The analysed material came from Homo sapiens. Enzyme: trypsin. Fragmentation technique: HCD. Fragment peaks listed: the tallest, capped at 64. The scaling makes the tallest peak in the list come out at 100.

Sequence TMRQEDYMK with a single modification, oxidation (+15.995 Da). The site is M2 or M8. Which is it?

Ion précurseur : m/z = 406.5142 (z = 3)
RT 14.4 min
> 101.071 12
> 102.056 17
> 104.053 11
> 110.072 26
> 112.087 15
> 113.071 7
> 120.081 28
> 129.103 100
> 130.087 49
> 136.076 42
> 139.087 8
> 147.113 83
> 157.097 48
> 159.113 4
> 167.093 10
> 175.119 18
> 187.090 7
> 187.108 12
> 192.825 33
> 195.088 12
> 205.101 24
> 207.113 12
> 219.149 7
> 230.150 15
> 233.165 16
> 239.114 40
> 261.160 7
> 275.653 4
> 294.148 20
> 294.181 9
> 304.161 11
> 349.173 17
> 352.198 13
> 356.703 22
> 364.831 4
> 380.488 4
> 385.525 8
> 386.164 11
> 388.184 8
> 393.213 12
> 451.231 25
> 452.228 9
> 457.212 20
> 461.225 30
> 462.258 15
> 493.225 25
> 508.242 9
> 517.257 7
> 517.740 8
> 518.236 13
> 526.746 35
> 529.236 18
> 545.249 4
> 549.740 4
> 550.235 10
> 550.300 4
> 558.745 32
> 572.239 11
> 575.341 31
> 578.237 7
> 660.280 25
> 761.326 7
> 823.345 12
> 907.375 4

M8 accounts for y2 at 294.148, y3 at 457.212 and y7^2 at 493.225, which M2 cannot do. The site of modification is M8; the peptide is TMRQEDYM(+15.99)K.

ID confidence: secure
Peaks accounted for: 147.113: y1; 294.148: y2; 457.212: y3; 572.239: y4; 493.225: y7^2; 558.745: y8^2; 517.257: b4; 761.326: b6; 129.103: y1-H2O; 130.087: y1-NH3; 230.150: y2-CH4SO; 393.213: y3-CH4SO; 508.242: y4-CH4SO; 461.225: y7-CH4SO^2; 526.746: y8-CH4SO^2; 549.740: y8-H2O^2; 550.235: y8-NH3^2; 205.101: a2; 529.236: int. RQED; 545.249: int. MRQE; 101.071: Imm-Q; 102.056: Imm-E; 104.053: Imm-M; 112.087: Imm-R-NH3; 136.076: Imm-Y